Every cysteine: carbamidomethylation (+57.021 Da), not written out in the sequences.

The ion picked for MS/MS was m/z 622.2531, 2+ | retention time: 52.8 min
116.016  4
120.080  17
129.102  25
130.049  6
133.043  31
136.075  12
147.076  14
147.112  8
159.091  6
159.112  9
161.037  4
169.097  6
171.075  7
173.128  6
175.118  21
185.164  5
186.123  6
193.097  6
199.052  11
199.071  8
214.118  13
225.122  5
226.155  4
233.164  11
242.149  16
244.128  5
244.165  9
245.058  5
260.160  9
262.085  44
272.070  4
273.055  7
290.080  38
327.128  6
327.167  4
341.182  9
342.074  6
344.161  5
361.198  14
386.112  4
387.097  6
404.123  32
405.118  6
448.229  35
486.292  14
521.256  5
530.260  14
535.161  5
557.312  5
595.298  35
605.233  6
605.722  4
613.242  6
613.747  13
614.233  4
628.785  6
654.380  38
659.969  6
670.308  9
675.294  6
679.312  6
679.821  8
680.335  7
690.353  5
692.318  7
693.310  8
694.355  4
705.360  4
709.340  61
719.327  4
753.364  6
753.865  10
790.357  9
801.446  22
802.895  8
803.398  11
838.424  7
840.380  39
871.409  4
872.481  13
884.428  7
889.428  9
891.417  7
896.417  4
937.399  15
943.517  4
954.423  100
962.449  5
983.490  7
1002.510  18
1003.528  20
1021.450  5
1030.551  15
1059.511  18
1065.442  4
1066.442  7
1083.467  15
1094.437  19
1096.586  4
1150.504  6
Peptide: CENMNFSWR
Reliability: very high, 99%
Elemental formula: C52H74N16O16S2
Theoretical neutral mass: 1242.4910 Da
Matched intensity: 45%
Cleavages seen: 8 of 8
Species: Homo sapiens
Neutral mass: 1242.492 Da
Peaks accounted for: 120.080 = F immonium, 133.043 = a1, 159.091 = W immonium, 175.118 = y1, 262.085 = a2, 272.070 = b2-H2O, 290.080 = b2, 361.198 = y2, 386.112 = b3-H2O, 387.097 = b3-NH3, 404.123 = b3, 448.229 = y3, 535.161 = b4, 595.298 = y4, 613.242 = p-H2O^2, 692.318 = y5-NH3, 709.340 = y5, 840.380 = y6, 937.399 = y7-NH3, 954.423 = y7, 1066.442 = y8-NH3, 1083.467 = y8

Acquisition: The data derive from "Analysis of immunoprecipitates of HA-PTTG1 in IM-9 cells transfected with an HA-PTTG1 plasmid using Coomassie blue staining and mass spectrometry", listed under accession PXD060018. The sample is from Homo sapiens. Proteins were subjected to digestion with trypsin. Spectra were acquired by HCD fragmentation; the instrument was LTQ Orbitrap.